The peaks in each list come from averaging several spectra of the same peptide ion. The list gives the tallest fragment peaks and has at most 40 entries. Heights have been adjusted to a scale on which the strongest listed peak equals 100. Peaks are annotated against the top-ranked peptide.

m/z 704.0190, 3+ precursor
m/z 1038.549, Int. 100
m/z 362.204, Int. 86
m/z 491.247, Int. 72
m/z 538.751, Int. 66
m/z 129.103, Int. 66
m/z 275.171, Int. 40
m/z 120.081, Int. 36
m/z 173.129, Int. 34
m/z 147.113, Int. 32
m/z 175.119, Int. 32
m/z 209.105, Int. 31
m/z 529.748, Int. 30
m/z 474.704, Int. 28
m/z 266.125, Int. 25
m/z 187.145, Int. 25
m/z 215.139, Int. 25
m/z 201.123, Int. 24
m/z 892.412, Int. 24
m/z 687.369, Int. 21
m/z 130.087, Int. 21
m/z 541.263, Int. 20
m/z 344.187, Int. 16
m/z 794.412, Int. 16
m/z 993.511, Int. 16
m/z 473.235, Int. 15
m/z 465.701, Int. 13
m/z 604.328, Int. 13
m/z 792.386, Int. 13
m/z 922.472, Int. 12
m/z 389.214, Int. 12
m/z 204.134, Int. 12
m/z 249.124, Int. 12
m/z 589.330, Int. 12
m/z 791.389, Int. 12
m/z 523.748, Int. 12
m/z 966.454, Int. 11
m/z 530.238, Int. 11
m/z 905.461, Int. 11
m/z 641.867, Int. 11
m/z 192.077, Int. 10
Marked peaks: 175.119 is y1+ +R | 794.412 is y8+ | 922.472 is y9+ +Q | 993.511 is y10+ +A | 209.105 is b2+ +AH | 266.125 is b3+ +G | 905.461 is y9-NH3+ | 120.081 is imm(F)
Peptide: AHGVITASAGN(deam)HAQGVAFSSAR, probable, 90%
Monoisotopic mass: 2109.0352 Da

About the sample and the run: The biological material was derived from Escherichia coli. Note that fragmentation was by HCD.